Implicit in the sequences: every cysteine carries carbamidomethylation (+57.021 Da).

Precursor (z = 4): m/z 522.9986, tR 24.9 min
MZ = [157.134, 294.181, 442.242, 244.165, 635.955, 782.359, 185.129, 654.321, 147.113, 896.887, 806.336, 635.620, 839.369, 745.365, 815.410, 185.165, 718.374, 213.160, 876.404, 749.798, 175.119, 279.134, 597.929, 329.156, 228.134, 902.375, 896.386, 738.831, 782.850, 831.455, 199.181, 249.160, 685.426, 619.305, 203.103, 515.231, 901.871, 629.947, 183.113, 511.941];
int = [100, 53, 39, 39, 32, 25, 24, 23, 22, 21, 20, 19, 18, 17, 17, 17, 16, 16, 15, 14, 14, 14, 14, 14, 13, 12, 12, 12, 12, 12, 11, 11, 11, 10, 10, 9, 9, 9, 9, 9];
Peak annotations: 147.113 = y1 +K, 294.181 = y2 +F, 745.365 = y6, 876.404 = y7 +M, 738.831 = y11++, 839.369 = y13++ +NS, 896.386 = y14++ +N, 597.929 = y14+++, 635.620 = y15+++ +L, 185.129 = b2 +AL, 329.156 = y5-NH3++, 157.134 = a2, 228.134 = internal LN, 635.955 = y15+++ 13C, 896.887 = y14++ 13C
Proposed sequence: ALLNNSHYYHMAQHDFK [very high]
Mods: none; Chemical formula: C94H133N27O26S; Backbone bonds with an ion: 8 of 16; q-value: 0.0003; Order taken from the database: A1-L2, N5-S6, H7-H10, A12-D15

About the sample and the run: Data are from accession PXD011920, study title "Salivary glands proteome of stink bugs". Salivary glands of four mature females per species dissected, sonicated in extraction buffer, centrifuged; reduced, alkylated, 2D Clean-Up Kit, in-solution trypsin digestion; nanoLC-ESI Q Exactive Plus, positive mode. Conditions of this sample: material: salivary glands (mature females); extract: soluble protein, trypsin digest. Digestion of the proteins employed trypsin. Recorded on Q Exactive Plus.